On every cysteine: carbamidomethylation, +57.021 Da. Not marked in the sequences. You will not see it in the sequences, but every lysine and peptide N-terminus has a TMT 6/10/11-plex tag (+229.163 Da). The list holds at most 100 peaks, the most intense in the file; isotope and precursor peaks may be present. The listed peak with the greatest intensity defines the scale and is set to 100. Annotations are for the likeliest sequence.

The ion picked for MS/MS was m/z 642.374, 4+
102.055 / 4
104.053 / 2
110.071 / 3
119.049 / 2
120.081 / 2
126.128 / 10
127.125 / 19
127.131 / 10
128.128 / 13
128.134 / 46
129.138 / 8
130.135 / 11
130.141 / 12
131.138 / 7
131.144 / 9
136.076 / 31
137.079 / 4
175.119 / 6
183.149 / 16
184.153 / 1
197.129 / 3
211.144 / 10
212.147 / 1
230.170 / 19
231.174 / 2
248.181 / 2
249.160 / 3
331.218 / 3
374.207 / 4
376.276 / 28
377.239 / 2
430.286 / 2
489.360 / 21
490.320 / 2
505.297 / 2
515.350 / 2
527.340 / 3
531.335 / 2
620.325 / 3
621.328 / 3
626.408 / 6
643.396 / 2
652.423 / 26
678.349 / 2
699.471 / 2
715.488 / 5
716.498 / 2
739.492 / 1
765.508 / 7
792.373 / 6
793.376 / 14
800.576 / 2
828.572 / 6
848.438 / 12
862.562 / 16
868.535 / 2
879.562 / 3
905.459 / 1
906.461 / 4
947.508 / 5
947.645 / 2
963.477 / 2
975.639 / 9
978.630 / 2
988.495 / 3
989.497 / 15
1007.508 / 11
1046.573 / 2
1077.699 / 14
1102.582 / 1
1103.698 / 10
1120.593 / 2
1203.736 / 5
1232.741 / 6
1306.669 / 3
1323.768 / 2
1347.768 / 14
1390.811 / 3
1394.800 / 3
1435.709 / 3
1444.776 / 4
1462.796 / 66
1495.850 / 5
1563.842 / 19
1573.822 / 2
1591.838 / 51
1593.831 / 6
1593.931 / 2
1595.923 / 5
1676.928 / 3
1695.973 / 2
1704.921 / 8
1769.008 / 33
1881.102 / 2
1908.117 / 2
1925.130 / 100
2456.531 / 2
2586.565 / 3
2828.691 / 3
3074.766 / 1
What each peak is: immonium E (102.055), immonium F (120.081), reporter (126.128), reporter (127.125), reporter (127.131), reporter (128.128), reporter (128.134), reporter (129.138), reporter (130.135), reporter (130.141), reporter (131.138), reporter (131.144), immonium Y (136.076), immonium Y isotope (137.079), int(IP-CO) (183.149), int(IP-CO) isotope (184.153), int(IP) (211.144), int(IP) isotope (212.147), intact tag (230.170), intact tag isotope (231.174), int(PLY) (374.207), y1 (376.276), y2 (489.360), y3 (652.423), b2 (715.488), y4 (765.508), a3 (800.576), b3 (828.572), y5 (862.562), a4 (947.645), b4 (975.639), b5 (1103.698), b6 (1232.741), b7 (1347.768), b8-H2O (1444.776), b8 (1462.796), a9 (1563.842), b9-H2O (1573.822), b9 (1591.838), a10 (1676.928), b10 (1704.921)
Leading candidate: QKLFQEDDEIPLYLK
Estimated probability: 99%
Mods: only the fixed ones; Elemental formula: C111[13C]12H195N22[15N]3O33; Monoisotopic mass: 2565.4663 Da; Intensity explained: 61%; Cleavages seen: 13 of 14; Protein match: Cytochrome c oxidase subunit 7A2, mitochondrial (COX7A2, P14406); Protein's organism: Homo sapiens; Precursor neutral mass: 2565.467 Da; Residues the ladder does not order: Q1-K2

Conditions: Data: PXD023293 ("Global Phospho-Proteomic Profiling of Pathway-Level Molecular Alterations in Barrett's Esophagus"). The sample was prepared from Homo sapiens. Sample conditions: material: esophageal biopsy; multiplexed: Barrett's esophagus, paired adjacent normal and non-Barrett's control biopsies. Proteins were digested with trypsin. What were the spectra measured on? Q Exactive HF-X. Where isotope peaks gave a fragment's charge, it was converted to its singly charged m/z.